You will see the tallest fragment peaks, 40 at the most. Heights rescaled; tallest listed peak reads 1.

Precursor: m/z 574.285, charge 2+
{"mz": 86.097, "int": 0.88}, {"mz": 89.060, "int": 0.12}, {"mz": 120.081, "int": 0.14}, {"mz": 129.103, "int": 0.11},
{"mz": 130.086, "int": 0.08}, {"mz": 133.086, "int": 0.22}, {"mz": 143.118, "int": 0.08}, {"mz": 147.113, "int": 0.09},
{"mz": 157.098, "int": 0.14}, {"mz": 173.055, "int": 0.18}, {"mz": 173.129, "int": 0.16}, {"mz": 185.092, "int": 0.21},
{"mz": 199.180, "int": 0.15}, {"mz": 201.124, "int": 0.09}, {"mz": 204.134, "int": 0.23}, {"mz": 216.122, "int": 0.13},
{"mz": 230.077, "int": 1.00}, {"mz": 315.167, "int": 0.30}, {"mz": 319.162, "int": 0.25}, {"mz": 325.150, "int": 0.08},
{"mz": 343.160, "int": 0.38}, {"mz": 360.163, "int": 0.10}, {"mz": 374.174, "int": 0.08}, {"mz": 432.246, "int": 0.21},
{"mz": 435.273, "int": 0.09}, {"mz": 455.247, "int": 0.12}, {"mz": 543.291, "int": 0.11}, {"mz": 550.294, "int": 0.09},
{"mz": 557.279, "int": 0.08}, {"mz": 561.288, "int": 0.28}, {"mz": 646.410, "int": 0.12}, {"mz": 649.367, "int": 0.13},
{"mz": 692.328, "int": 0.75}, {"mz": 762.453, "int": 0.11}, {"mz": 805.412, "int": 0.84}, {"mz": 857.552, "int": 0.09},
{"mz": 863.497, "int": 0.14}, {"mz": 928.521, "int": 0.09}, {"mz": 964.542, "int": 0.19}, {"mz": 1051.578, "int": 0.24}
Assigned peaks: {"y1+ +K": 147.113, "y2+ +G": 204.134, "y3+ +D": 319.162, "y4+ +L": 432.246, "y5+ +Q(+0.98)": 561.288, "y6+ +M": 692.328, "y7+ +L": 805.412, "b2+ +DG": 173.055, "b3+ +G": 230.077, "b4+ +L": 343.160, "y1-H2O+": 129.103, "y1-NH3+": 130.086, "b4-H2O+": 325.150, "a4+": 315.167, "int LMQ(+0.98)": 374.174, "imm L/I": 86.097}
Putative peptide: DGGLLMQ(+0.98)LDGK
Estimated confidence: very high, 99%
Modified residues: deamidation on Q7; Molecular formula: C48H82N12O18S; Share of listed intensity explained: 65%; Bonds covered: 9 of 10; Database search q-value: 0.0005; Measured neutral mass: 1146.555 Da; Residues whose order the peaks leave open: D1-G2

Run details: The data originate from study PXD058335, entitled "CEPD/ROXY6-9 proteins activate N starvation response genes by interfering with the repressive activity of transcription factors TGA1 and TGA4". In terms of species, the sample is from Arabidopsis thaliana. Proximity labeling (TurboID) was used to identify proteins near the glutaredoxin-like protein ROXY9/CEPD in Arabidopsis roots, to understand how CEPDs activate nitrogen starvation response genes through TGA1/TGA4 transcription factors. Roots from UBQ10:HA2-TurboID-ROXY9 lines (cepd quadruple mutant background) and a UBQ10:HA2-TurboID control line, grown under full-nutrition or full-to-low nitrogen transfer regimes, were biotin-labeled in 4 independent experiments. The peptides come from proteins digested with trypsin. Spectrometer: Q Exactive HF. Where isotope peaks gave a fragment's charge, it was converted to its singly charged m/z.